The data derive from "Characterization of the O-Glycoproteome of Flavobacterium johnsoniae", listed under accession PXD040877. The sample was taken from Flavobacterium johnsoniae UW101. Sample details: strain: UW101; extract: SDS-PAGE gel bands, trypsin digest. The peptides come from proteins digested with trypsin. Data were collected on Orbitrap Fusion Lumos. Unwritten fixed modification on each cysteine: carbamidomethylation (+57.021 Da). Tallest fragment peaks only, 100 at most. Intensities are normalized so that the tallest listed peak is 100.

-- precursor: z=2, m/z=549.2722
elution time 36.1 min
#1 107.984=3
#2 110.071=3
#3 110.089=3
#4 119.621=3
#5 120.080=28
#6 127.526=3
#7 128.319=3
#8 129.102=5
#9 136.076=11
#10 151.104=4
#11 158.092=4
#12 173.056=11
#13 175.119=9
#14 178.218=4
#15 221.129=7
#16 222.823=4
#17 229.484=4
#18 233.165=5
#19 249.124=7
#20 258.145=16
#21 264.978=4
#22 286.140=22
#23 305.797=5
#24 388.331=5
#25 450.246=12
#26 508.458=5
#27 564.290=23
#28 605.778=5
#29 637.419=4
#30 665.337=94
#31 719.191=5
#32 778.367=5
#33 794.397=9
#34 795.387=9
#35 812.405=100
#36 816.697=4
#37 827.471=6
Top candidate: DGLFTNFQR - 99%
Modified residues: none
Elemental formula: C49H72N14O15
Theoretical neutral mass: 1096.5302 Da
Matched intensity: 76%
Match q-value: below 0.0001
Peak annotations: Imm-F (120.080), y1-NH3 (158.092), b2 (173.056), y1 (175.119), int. FT-CO (221.129), int. FT (249.124), a3 (258.145), b3 (286.140), y3 (450.246), y4 (564.290), y5 (665.337), y6-H2O (794.397), y6 (812.405)